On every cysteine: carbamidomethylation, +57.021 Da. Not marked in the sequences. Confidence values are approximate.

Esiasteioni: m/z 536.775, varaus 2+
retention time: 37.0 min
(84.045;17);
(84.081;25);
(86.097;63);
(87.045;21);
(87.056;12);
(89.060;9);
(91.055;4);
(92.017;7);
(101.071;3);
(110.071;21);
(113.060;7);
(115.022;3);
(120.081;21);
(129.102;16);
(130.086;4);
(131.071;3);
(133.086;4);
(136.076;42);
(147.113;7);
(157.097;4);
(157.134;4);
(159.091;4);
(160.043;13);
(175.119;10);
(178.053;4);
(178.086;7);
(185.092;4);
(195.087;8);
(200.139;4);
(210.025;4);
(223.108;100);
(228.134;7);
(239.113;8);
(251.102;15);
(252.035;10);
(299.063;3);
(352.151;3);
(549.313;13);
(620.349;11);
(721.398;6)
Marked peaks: y1 +R at 175.119 | y4 +FNL at 549.313 | y5 +A at 620.349 | y6 +T at 721.398 | b2 +SY at 251.102 | b3 +T at 352.151 | a2 at 223.108 | NL-CO internal at 200.139 | NL internal at 228.134 | imm(L/I) at 86.097 | imm(N) at 87.056 | imm(F) at 120.081 | imm(Y) at 136.076
Sequences that fit:
* SYTTAFNLR (99%)
Modified residues: none
Monoisotopic mass: 1071.5349 Da
Explained intensity: 58%
Cleavages seen: 5 of 8
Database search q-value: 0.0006
Stretches of unproven order: S1-Y2, F6-L8

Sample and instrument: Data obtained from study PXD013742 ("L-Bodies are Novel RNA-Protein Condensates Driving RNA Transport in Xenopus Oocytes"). Sample organism: Xenopus laevis. Sample details: material: oocyte lysate, cross-linked, size-exclusion void-volume fractions; time: stage II oocyte. Protease: trypsin. Measurements were performed with Q Exactive as the instrument.